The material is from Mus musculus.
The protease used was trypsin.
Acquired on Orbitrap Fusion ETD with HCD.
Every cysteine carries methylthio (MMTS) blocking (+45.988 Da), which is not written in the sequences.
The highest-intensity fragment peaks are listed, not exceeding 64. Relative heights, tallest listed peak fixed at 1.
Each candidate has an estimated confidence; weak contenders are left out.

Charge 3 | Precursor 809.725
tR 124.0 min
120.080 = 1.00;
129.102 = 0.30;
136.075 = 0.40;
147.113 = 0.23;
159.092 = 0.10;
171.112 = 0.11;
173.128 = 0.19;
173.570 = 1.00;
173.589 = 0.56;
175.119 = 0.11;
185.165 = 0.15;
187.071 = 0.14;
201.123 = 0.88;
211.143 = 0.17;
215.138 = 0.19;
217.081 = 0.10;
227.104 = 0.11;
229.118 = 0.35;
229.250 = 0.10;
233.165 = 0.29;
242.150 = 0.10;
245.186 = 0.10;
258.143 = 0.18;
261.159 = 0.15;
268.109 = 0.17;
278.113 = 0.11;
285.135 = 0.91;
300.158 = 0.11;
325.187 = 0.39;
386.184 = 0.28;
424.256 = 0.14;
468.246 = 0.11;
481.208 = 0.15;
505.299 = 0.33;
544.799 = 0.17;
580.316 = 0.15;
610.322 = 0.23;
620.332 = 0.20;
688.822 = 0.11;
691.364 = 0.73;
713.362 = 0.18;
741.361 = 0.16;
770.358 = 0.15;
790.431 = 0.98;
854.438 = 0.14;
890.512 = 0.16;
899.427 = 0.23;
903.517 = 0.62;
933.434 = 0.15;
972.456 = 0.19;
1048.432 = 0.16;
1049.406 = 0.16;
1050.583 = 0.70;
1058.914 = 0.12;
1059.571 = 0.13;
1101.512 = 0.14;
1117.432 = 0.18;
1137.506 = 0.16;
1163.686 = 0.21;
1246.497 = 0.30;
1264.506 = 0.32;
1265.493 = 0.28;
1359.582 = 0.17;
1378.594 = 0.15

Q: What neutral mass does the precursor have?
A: Neutral mass = 3 × (m/z − 1.00728) = 2426.153 Da.

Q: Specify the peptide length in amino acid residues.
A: Its length is 21 residues.

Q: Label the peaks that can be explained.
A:
immonium F: 120.080
y1-H2O+: 129.102
y1+: 147.113
int. VA: 171.112
int. TV-CO: 173.128
int. GE: 187.071
int. TV: 201.123
int. SE: 217.081
int. ID: 229.118
int. IF-CO: 233.165
y2-H2O+: 258.143
int. IF: 261.159
b2+: 285.135
b3+: 386.184
y4+: 505.299
y5+: 620.332
y6+: 691.364
b6+: 713.362
y7+: 790.431
b8+: 899.427
y8+: 903.517
b9+: 1048.432
y9+: 1050.583
b11-H2O+: 1246.497
b11+: 1264.506
b12-H2O+: 1359.582

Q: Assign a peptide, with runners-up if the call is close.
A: FHTVIDGECSEIFLVADKTEK
Certainty: confident, 99%

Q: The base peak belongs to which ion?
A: At m/z 120.080: immonium F, corresponding to the immonium ion of phenylalanine.

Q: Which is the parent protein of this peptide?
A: Major urinary protein 4 (Mup4, P11590), residues 72 to 92.